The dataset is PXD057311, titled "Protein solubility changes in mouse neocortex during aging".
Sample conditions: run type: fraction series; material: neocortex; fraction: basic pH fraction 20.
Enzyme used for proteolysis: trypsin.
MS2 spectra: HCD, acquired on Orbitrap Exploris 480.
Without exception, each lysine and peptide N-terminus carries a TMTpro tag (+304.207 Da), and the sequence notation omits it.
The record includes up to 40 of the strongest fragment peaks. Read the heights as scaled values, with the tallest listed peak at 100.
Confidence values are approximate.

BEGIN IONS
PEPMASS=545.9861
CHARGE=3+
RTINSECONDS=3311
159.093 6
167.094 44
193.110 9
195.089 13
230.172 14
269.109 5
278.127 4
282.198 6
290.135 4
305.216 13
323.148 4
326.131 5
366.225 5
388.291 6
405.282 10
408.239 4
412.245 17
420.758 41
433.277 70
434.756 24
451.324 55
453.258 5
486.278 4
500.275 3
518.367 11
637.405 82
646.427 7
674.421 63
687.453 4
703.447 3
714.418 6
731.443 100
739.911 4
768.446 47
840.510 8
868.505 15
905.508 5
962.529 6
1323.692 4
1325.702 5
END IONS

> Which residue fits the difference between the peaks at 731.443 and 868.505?
gap=137.062; residue=histidine (H); residue mass=137.059

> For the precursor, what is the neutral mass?
1634.936 Da, i.e. (m/z − 1.00728) × 3.

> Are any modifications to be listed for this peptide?
No modification to report.

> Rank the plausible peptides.
#1 QLQGHMWK, very high

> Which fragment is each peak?
731.443 [b4]; 637.405 [y2]; 433.277 [b1]; 674.421 [b3]; 451.324 [y1]; 768.446 [y3]; 167.094 [int(GH-CO)]; 434.756 [b5++]; 868.505 [b5]; 195.089 [int(GH)]; 305.216 [tag ion]; 518.367 [a2]; 405.282 [a1]; 840.510 [a5]; 646.427 [a3]; 714.418 [b4-NH3]; 962.529 [y5]; 159.093 [imm. W]; 269.109 [int(HM)]; 453.258 [y4++]; 326.131 [int(GHM)]; 905.508 [y4]; 323.148 [int(QGH)]; 500.275 [b6++]; 703.447 [a4]

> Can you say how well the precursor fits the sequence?
Error +9.3 ppm vs. calculated m/z 545.9810.

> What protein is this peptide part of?
Enolase-phosphatase E1 (Enoph1, Q8BGB7), residues 109 to 116.